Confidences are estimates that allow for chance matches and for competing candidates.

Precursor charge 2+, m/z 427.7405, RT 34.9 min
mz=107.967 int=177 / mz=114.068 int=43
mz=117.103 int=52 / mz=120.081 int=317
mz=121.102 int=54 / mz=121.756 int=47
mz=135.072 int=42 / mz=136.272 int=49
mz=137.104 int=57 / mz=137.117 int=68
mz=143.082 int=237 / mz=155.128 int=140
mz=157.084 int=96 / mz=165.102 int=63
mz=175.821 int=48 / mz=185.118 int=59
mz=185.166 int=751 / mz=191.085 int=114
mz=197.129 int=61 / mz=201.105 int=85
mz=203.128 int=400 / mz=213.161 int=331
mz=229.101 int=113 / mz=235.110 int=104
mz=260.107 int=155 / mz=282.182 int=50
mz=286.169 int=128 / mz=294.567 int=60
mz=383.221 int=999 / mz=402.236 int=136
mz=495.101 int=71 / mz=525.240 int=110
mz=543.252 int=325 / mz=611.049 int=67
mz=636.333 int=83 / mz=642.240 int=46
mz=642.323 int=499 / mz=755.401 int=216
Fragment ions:
m/z 155.128: y1 +K[Label:13C(6)15N(2)]
m/z 286.169: y2 +M
m/z 383.221: y3 +P
m/z 543.252: y4 +C[Carbamidomethyl]
m/z 642.323: y5 +V
m/z 755.401: y6 +L
m/z 213.161: b2 +VL
m/z 137.117: y1-H2O
m/z 525.240: y4-H2O
m/z 185.166: a2
m/z 201.105: internal PM-CO
m/z 229.101: internal PM
m/z 260.107: internal VC[Carbamidomethyl]
Call: VLVC[Carbamidomethyl]PMK[Label:13C(6)15N(2)] 0.99
Mods: carbamidomethylation on C4 and a heavy SILAC label on K7
Chemical formula: C31[13C]6H67N7[15N]2O9S2
Precursor mass error: +2.3 ppm
Explained intensity: 61%
Backbone bonds with an ion: 6 of 6
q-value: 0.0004
Protein match: Retinoblastoma-binding protein 5 (RBBP5, Q15291)
Protein positions: 123-129
Measured neutral mass: 853.466 Da
Order not shown by the fragments: none

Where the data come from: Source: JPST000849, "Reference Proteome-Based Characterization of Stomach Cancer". The origin of the sample is Homo sapiens. Sample details: strain: SNU-5; material: cells; health: stomach cancer; fraction: fraction 7. Digestion: trypsin. The peptide ions were fragmented by HCD; the mass spectrometer was Q Exactive.